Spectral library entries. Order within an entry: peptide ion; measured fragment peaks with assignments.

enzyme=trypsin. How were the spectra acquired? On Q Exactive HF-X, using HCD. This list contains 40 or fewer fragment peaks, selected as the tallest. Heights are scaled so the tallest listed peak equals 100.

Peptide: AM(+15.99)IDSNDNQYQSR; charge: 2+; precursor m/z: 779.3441
106.54 5
136.06 6
138.06 50
155.08 12 b2-CH4SO
175.12 11 y1
202.06 35
217.38 12
217.40 13
219.08 100 b2
262.15 23 y2
300.92 12
300.96 10
332.17 16 b3
390.21 18 y3
417.23 10
417.29 11
447.20 11 b4
463.53 6
553.28 24 y4
650.79 12
681.34 9 y5
744.90 28
747.35 11 p-CH4SO++
758.36 10
795.38 21
877.03 7
886.42 8
910.41 11 y7
1001.46 9
1024.46 15 y8
1111.49 26 y9
1226.52 45 y10
1339.61 36 y11
ID confidence: high, 99%

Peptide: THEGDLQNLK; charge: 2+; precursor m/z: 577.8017
110.07 20 immonium H
129.10 35 y1-H2O
130.09 15 y1-NH3
136.08 7
147.11 31 y1
166.06 7
167.10 20
178.06 8
183.12 8
195.09 41
200.14 16
211.12 11 a2
218.15 13
221.11 8 b2-H2O
222.09 19
230.08 22
239.12 100 b2
260.20 9 y2
368.16 26 b3
374.24 12 y3
465.23 21
468.22 7
480.77 9
486.31 8
527.28 47 y9++
540.21 10 b5
568.80 10
569.28 7 p-NH3++
587.36 11
615.39 14 y5
683.35 10
781.36 9 b7
787.44 31 y7
812.39 11
895.41 10 b8
898.48 9 y8-H2O
899.47 8
916.49 65 y8
929.44 25
960.54 15
ID confidence: high, 99%

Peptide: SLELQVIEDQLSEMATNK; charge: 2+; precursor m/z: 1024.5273
120.08 19
133.09 36
147.11 20 y1
173.13 48 a2
185.09 14
201.13 71 b2
219.15 25
242.15 25 internal LQ
243.14 19 internal LE
261.16 21 y2
312.16 15 b3-H2O
330.17 100 b3
341.22 20 internal LQV
353.19 15 internal ELQ-H2O
362.21 33 y3
371.20 22 internal ELQ
425.24 14 b4-H2O
433.25 31 y4
443.26 36 b4
470.27 14 internal ELQV
487.26 26
553.30 16 b5-H2O
556.28 13
564.29 28 y5
571.32 28 b5
652.38 17 b6-H2O
670.39 48 b6
693.33 16 y6
705.89 64
706.40 69
780.37 41 y7
792.47 13
863.51 27
893.45 18 y8
1021.51 15 y9
1136.54 35 y10
1265.58 63 y11
1378.67 79 y12
1411.78 14
1477.74 40 y13
ID confidence: high, 99%

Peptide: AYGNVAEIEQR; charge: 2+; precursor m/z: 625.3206
120.08 6
136.08 42 immonium Y
172.07 10 internal GN
175.12 9 y1
186.13 6
207.12 65 a2
219.15 7
235.11 27 b2
271.14 6 internal GNV
286.15 3 y2-NH3
292.13 8 b3
297.16 5
300.94 3
303.18 16 y2
325.15 7
335.14 8 internal YGN
342.18 4 internal GNVA
361.15 11
389.14 5
406.17 11
432.23 12 y3
434.21 3 internal YGNV
460.22 12
475.21 6
477.25 6 a5
488.22 8 b5-NH3
503.72 4
505.25 10 b5
545.31 20 y4
608.29 4
656.34 3 y5-H2O
674.35 28 y5
745.39 100 y6
755.37 3
844.46 22 y7
949.42 3
958.51 10 y8
998.50 6 y9-NH3
1006.44 9
1015.53 52 y9
ID confidence: high, 99%